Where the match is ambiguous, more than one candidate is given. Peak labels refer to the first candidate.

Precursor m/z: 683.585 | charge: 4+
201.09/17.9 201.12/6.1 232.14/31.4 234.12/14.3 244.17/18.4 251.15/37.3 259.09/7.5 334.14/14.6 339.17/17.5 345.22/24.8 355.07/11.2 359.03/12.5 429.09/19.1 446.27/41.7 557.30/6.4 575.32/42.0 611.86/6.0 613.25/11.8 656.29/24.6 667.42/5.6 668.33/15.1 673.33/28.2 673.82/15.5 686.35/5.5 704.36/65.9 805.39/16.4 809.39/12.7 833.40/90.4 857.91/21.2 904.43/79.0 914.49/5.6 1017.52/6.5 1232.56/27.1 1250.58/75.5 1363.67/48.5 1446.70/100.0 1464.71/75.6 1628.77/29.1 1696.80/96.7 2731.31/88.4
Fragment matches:
232.14  y2
345.22  y3
446.27  y4
704.36  y6
833.40  y7
904.43  y8
1017.52  y9
251.15  b2
809.39  b7
1250.58  b11
1363.67  b12
1464.71  b13
857.91  b15^2
557.30  y5-18
686.35  y6-18
1232.56  b11-18
673.33  b12-18^2
673.82  b12-17^2
1446.70  b13-18
805.39  b14-18^2
1696.80  b15-18
2731.31  prec
201.09  internal AE
201.12  internal SL
259.09  internal EE
Assignment: IHATDRDPQDTLTYSLAEEETLGR - 99%
Modifications: none; Elemental formula: C115H183N33O44; Calculated monoisotopic mass: 2730.3097 Da; Protein match: Protocadherin Fat 2 (FAT2, Q9NYQ8); Observed mass: 2730.311 Da; Order not fixed by the main ion series: I1-H2, A3-D7, P8-T11, Y14-S15, G23-R24

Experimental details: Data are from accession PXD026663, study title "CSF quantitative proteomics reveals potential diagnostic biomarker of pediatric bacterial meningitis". The analysed material came from Homo sapiens. Sample details: material: cerebrospinal fluid. Digestion was done with trypsin. Measurements were performed with Q Exactive as the instrument. Charge deconvolution was applied to those fragments whose charge was readable.